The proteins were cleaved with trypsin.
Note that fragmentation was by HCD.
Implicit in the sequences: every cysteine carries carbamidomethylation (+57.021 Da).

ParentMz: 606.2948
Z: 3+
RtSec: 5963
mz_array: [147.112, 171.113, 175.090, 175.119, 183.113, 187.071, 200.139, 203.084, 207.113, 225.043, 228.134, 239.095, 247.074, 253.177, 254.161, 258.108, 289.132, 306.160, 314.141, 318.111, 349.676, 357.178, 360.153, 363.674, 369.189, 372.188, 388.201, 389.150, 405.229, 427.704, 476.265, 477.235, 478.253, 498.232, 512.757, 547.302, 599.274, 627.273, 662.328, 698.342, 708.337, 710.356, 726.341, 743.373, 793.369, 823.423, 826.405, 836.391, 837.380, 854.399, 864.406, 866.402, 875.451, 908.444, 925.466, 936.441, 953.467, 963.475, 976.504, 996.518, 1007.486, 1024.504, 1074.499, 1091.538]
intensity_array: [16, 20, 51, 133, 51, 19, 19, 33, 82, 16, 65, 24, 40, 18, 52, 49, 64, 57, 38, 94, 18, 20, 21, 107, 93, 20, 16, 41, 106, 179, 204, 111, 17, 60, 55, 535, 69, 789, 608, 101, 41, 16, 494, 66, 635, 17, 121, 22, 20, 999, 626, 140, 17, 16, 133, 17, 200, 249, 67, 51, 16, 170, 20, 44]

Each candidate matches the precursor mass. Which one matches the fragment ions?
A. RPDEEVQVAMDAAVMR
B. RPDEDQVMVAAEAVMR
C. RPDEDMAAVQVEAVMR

Answer: A

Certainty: almost certain
Identified fragments: y1+ (175.119) | y2+ (306.160) | y3+ (405.229) | y4+ (476.265) | y5+ (547.302) | y6+ (662.328) | y7+ (793.369) | y8+ (864.406) | y9+ (963.475) | y10+ (1091.538) | b2+ (254.161) | b3+ (369.189) | b4+ (498.232) | b5+ (627.273) | b5++ (314.141) | b6+ (726.341) | b6++ (363.674) | b7+ (854.399) | b7++ (427.704) | b8+ (953.467) | b8++ (477.235) | b9+ (1024.504) | b9++ (512.757) | y2-NH3+ (289.132) | y3-NH3+ (388.201) | y10-NH3+ (1074.499) | b6-H2O+ (708.337) | b7-H2O+ (836.391) | b7-NH3+ (837.380) | b8-NH3+ (936.441) | b9-NH3+ (1007.486) | a5+ (599.274) | a6+ (698.342) | a7+ (826.405) | a9+ (996.518) | internal-VA (171.113) | internal-AM-CO (175.090) | internal-DA (187.071) | internal-VQ-CO (200.139) | internal-AM (203.084) | internal-VQ (228.134) | internal-MD (247.074) | internal-DAA (258.108) | internal-AMD (318.111) | internal-EVQ (357.178) | internal-AMDA (389.150)